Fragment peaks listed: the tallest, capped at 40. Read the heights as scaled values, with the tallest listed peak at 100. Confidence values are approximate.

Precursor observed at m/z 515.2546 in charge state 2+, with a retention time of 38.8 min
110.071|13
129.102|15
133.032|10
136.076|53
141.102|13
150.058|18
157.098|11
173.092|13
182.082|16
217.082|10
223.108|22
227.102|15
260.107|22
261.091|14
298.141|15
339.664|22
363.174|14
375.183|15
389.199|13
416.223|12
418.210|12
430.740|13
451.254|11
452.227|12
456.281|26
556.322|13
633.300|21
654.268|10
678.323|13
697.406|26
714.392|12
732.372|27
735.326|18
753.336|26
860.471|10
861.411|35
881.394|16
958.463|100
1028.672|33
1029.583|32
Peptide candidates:
#1 APEVSQHVY (confidence 0.99)
Mods: none
Calculated monoisotopic mass: 1028.4927 Da
Explained intensity: 43%
Cleavages seen: 7 of 8
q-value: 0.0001
Source protein: AP-1 complex subunit beta-1 (AP1B1, Q10567)
Species: Homo sapiens
Precursor neutral mass: 1028.495 Da
Peak identities: 110.071 is imm(H) | 136.076 is imm(Y) | 141.102 is a_2 | 182.082 is y_1 | 298.141 is b_3 | 375.183 is b_7(2+) | 418.210 is y_3 | 452.227 is int. VSQH | 633.300 is y_5 | 678.323 is int. PEVSQH | 732.372 is y_6 | 861.411 is y_7 | 958.463 is y_8

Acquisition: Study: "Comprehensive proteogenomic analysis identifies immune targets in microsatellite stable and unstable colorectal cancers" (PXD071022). The origin of the sample is Homo sapiens. Experimental condition: material: primary tumor tissue (sigmoid colon); clinical group: colon adenocarcinoma; extract: HLA class I peptides (W6/32 immunoprecipitation). The experiment did not involve protease digestion of the sample. Data acquired on Orbitrap Ascend.